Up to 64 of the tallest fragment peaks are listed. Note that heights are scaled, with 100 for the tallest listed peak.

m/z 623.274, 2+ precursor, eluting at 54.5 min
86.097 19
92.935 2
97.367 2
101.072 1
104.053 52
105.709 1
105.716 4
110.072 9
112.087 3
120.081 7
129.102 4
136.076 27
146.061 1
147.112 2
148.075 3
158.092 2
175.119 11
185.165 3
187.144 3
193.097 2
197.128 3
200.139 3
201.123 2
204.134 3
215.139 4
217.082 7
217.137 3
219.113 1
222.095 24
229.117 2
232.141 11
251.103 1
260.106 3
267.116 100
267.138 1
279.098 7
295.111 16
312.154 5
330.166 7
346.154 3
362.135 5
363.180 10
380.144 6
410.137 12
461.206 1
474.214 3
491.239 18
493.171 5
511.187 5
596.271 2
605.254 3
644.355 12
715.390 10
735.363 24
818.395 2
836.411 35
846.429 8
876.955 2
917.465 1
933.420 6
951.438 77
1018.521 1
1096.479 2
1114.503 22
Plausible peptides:
1) MYDTLMQMGR (high)
Backbone bonds with an ion: 8 of 9
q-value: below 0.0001
Protein: Endonuclease (Pden_2088, A1B3T6)
Order not shown by the fragments: L5-M6
Peak labels:
86.097 → L/I immonium
101.072 → Q immonium
104.053 → M immonium
112.087 → R-NH3 immonium
136.076 → Y immonium
158.092 → y1-NH3
175.119 → y1
187.144 → internal TL-CO
197.128 → internal TL-H2O
215.139 → internal TL
217.082 → internal DT
232.141 → y2
251.103 → internal YD-CO
260.106 → internal MQ
267.116 → a2
279.098 → internal YD
295.111 → b2
312.154 → internal DTL-H2O
330.166 → internal DTL
346.154 → y3-NH3
362.135 → internal YDT-H2O
363.180 → y3
380.144 → internal YDT
410.137 → b3
461.206 → internal DTLM
474.214 → y4-NH3
491.239 → y4
493.171 → b4-H2O
511.187 → b4
605.254 → y5-NH3
735.363 → y6
818.395 → y7-H2O
836.411 → y7
933.420 → y8-H2O
951.438 → y8
1114.503 → y9

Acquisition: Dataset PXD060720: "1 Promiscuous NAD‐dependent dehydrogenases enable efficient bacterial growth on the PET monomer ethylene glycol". The sample is from Paracoccus denitrificans SD1. Experimental condition: material: cells. The proteins underwent trypsin digestion. The mass spectrometer used was Orbitrap Exploris 480, with HCD as the fragmentation method.